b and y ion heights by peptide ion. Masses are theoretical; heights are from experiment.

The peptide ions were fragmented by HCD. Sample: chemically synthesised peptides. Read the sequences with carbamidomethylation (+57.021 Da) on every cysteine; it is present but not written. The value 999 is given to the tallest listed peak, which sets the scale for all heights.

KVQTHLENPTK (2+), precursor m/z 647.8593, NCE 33
- [345.213]=999 y3
- [950.505]=847 b8
- [939.489]=816 y8
- [838.442]=679 y7
- [1067.548]=634 y9
- [701.383]=569 y6
- [475.756]=509 b8(2+)
- [459.256]=504 y4
- [147.113]=443 y1
- [583.812]=398 y10(2+)
- [1166.616]=376 y10
- [588.299]=366 y5
- [594.336]=314 b5
- [836.462]=302 b7
- [707.420]=224 b6
- [574.807]=216 b10(2+)
- [419.725]=184 y7(2+)
- [356.229]=176 b3
- [248.160]=171 y2
- [1148.606]=168 b10
- [524.283]=163 b9(2+)
- [228.171]=162 b2
- [534.278]=142 y9(2+)
- [418.735]=125 b7(2+)
- [457.277]=107 b4
- [470.248]=85 y8(2+)

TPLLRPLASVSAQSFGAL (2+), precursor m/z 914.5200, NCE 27
- [1048.651]=999 b10
- [711.409]=941 b14(2+)
- [667.893]=891 b13(2+)
- [813.454]=866 b16(2+)
- [1334.779]=843 b13
- [1206.720]=769 b12
- [581.377]=760 b5
- [1421.811]=501 b14
- [848.973]=493 b17(2+)
- [1135.683]=459 b11
- [862.551]=447 b8
- [407.229]=392 y4
- [568.345]=382 b11(2+)
- [494.261]=353 y5
- [1403.764]=271 y14
- [949.583]=241 b9
- [203.139]=230 y2
- [260.160]=227 y3
- [791.514]=222 b7
- [312.192]=215 b3
- [603.864]=210 b12(2+)
- [132.102]=181 y1
- [784.943]=162 b15(2+)
- [524.829]=151 b10(2+)
- [622.320]=151 y6
- [1568.880]=129 b15
- [425.276]=127 b4
- [1247.663]=122 y13
- [780.389]=96 y8
- [199.108]=85 b2
- [475.295]=83 b9(2+)
- [1516.848]=42 y15
- [1625.901]=35 b16
- [966.489]=32 y10
- [863.996]=25 y17(2+)
- [1629.932]=25 y16

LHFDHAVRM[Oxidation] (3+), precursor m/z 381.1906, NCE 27
- [514.740]=999 y8(2+)
- [446.211]=989 y7(2+)
- [492.260]=787 y4
- [251.150]=740 b2
- [315.163]=516 y5(2+)
- [421.223]=479 y3
- [325.656]=306 b5(2+)
- [744.346]=235 y6
- [372.677]=205 y6(2+)
- [629.319]=155 y5
- [891.414]=152 y7
- [513.246]=137 b4
- [650.305]=89 b5
- [246.634]=83 y4(2+)
- [361.174]=63 b6(2+)

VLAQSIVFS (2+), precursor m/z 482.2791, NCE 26
- [253.118]=999 y2
- [106.050]=445 y1
- [612.372]=359 b6
- [711.440]=290 b7
- [213.160]=202 b2
- [499.287]=164 b5
- [412.255]=122 b4

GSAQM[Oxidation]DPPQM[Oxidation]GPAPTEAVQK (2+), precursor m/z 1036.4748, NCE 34
- [733.869]=999 y14(2+)
- [772.420]=975 y7
- [997.531]=688 y10
- [1466.731]=555 y14
- [275.171]=447 y2
- [445.277]=402 y4
- [374.240]=323 y3
- [940.510]=320 y9
- [606.219]=289 b6
- [1144.567]=288 y11
- [147.113]=270 y1
- [1369.678]=129 y13
- [344.156]=90 b4
- [216.098]=84 b3

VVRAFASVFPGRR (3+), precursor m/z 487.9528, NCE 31
- [485.294]=999 y4
- [243.151]=590 y4(2+)
- [830.488]=460 b8
- [731.420]=364 b7
- [731.431]=364 y6
- [175.119]=327 y1
- [316.685]=297 y5(2+)
- [554.307]=198 y10(2+)
- [644.370]=182 b12(2+)
- [644.388]=182 b6
- [632.357]=164 y11(2+)
- [632.363]=164 y5
- [977.557]=109 b9
- [366.214]=93 b7(2+)
- [366.219]=93 y6(2+)
- [518.788]=77 y9(2+)
- [388.242]=63 y3
- [355.245]=44 b3
- [409.735]=43 y7(2+)
- [199.144]=34 b2
- [445.254]=32 y8(2+)
- [573.351]=31 b5
- [415.748]=30 b8(2+)
- [331.220]=16 y2
- [489.282]=14 b9(2+)
- [322.698]=12 b6(2+)

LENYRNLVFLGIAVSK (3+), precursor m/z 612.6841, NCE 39
- [790.384]=999 b6
- [574.356]=964 y6
- [234.145]=873 y2
- [903.468]=772 b7
- [404.250]=538 y4
- [834.508]=529 y8
- [1002.537]=522 b8
- [333.213]=402 y3
- [147.113]=374 y1
- [687.440]=365 y7
- [243.134]=322 b2
- [676.341]=210 b5
- [1149.605]=207 b9
- [395.696]=145 b6(2+)
- [517.334]=139 y5
- [357.177]=126 b3
- [797.459]=108 y14(2+)
- [452.238]=105 b7(2+)
- [1319.711]=59 b11
- [1262.689]=52 b10
- [861.981]=42 y15(2+)
- [933.577]=32 y9

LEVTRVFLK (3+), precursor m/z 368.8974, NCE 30
- [496.300]=999 y8(2+)
- [431.779]=977 y7(2+)
- [147.113]=427 y1
- [845.488]=230 b7
- [243.134]=186 b2
- [763.482]=173 y6
- [382.245]=164 y6(2+)
- [260.197]=131 y2
- [407.265]=39 y3
- [662.435]=29 y5
- [698.420]=27 b6
- [506.334]=25 y4
- [862.551]=19 y7

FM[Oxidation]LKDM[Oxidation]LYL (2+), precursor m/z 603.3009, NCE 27
- [911.437]=999 b7
- [132.102]=434 y1
- [295.165]=433 y2
- [456.222]=326 b7(2+)
- [295.111]=224 b2
- [1074.500]=191 b8
- [798.352]=189 b6
- [537.754]=139 b8(2+)
- [408.195]=101 b3
- [399.680]=96 b6(2+)

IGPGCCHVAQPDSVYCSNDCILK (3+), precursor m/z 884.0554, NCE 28
- [1172.507]=999 y9
- [1009.444]=727 y8
- [1080.471]=656 b10
- [849.413]=521 y7
- [785.847]=460 y13(2+)
- [540.739]=348 b10(2+)
- [690.295]=269 b13(2+)
- [952.413]=248 b9
- [1570.688]=239 y13
- [586.757]=207 y9(2+)
- [646.779]=196 b12(2+)
- [260.197]=186 y2
- [1358.608]=166 y11
- [881.376]=160 b8
- [147.113]=155 y1
- [762.381]=148 y6
- [739.829]=139 b14(2+)
- [782.307]=131 b7
- [505.226]=122 y8(2+)
- [533.312]=119 y4
- [1271.576]=106 y10
- [485.218]=104 b5
- [648.339]=81 y5
- [391.657]=80 b7(2+)
- [1478.651]=74 b14
- [821.361]=71 b15(2+)
- [476.710]=69 b9(2+)
- [171.113]=59 b2
- [1240.527]=56 y21(2+)
- [373.281]=50 y3
- [1269.037]=45 y22(2+)
- [1473.635]=45 y12
- [441.191]=42 b8(2+)
- [1292.551]=41 b12
- [1379.583]=32 b13
- [589.266]=29 b11(2+)

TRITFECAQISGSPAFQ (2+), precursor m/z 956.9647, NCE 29
- [1451.695]=999 b13
- [462.235]=950 y4
- [1220.609]=524 b10
- [294.145]=479 y2
- [1107.525]=370 b9
- [1307.641]=268 b11
- [1619.785]=260 b15
- [147.076]=194 y1
- [1364.663]=174 b12
- [748.399]=150 b6
- [810.396]=141 b15(2+)
- [979.467]=137 b8
- [554.266]=87 b9(2+)
- [908.429]=80 b7
- [726.351]=78 b13(2+)
- [549.267]=76 y5
- [693.320]=70 y7
- [619.356]=68 b5
- [1766.853]=67 b16
- [610.808]=64 b10(2+)
- [806.404]=57 y8
- [258.156]=42 b2
- [472.288]=42 b4
- [371.240]=37 b3
- [654.324]=37 b11(2+)
- [934.463]=33 y9
- [606.288]=31 y6
- [365.182]=30 y3
- [883.930]=29 b16(2+)
- [774.877]=27 b14(2+)
- [490.237]=21 b8(2+)
- [682.835]=16 b12(2+)

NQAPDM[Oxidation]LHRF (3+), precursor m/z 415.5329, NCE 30
- [466.226]=999 y7(2+)
- [459.246]=248 y3
- [501.745]=188 y8(2+)
- [322.187]=138 y2
- [243.109]=125 b2
- [834.393]=122 y6
- [572.330]=119 y4
- [417.700]=115 y6(2+)
- [360.187]=64 y5(2+)
- [719.366]=59 y5
- [166.086]=58 y1
- [931.445]=40 y7
- [230.127]=34 y3(2+)
- [314.146]=32 b3
- [286.669]=11 y4(2+)

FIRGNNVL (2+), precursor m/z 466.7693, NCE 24
- [702.368]=999 b6
- [801.437]=373 b7
- [351.688]=315 b6(2+)
- [132.102]=283 y1
- [401.222]=242 b7(2+)
- [672.379]=39 y6
- [231.170]=38 y2
- [588.325]=35 b5
- [417.261]=22 b3
- [261.160]=13 b2
- [345.213]=3 y3